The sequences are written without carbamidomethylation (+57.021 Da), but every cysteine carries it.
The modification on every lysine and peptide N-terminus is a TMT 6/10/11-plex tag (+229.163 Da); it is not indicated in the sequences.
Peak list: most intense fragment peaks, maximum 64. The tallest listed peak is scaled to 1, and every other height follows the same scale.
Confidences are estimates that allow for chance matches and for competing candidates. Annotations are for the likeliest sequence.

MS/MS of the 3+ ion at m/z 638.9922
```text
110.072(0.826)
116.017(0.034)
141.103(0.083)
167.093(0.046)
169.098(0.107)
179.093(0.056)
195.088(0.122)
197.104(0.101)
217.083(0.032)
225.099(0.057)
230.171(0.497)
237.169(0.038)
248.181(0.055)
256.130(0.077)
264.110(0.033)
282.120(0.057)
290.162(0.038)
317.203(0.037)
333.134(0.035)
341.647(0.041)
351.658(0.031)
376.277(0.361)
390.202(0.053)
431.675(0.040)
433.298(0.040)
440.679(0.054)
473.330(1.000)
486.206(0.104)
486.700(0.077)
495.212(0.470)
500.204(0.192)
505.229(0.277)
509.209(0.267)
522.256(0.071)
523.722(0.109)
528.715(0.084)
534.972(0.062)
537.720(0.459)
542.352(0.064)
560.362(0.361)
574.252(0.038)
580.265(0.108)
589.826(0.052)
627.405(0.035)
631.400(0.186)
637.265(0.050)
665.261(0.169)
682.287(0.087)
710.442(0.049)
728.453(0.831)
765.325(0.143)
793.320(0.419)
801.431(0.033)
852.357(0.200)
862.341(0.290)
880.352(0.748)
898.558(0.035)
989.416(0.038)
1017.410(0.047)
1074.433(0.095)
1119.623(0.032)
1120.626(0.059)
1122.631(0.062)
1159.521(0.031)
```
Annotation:
* 376.28 = y1 +K
* 473.33 = y2 +P
* 237.17 = y2²⁺
* 560.36 = y3 +S
* 631.40 = y4 +A
* 728.45 = y5 +P
* 898.56 = y7 +GI
* 390.20 = b1 +C
* 505.23 = b2 +N[Deamidated]
* 665.26 = b3 +C
* 793.32 = b4 +Q
* 880.35 = b5 +S
* 1017.41 = b6 +H
* 509.21 = b6²⁺
* 1074.43 = b7 +G
* 537.72 = b7²⁺
* 542.35 = y3-H2O
* 710.44 = y5-H2O
* 862.34 = b5-H2O
* 500.20 = b6-H2O²⁺
* 528.72 = b7-H2O²⁺
* 637.27 = a3
* 765.33 = a4
* 852.36 = a5
* 989.42 = a6
* 141.10 = int PA-CO
* 167.09 = int HG-CO
* 169.10 = int PA
* 195.09 = int HG
* 197.10 = int SH-CO
* 225.10 = int SH
* 256.13 = int PAS
* 264.11 = int SHG-H2O
* 282.12 = int SHG
* 110.07 = imm(H)
* 230.17 = whole tag
Sequences that fit:
1. CN[Deamidated]CQSHGIPASPK | high, 99%
PTMs: deamidation on N2; Calculated monoisotopic mass: 1913.9493 Da; Precursor mass error: +2.8 ppm; Intensity explained: 81%; Precursor neutral mass: 1913.955 Da

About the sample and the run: The sample is from Mus musculus.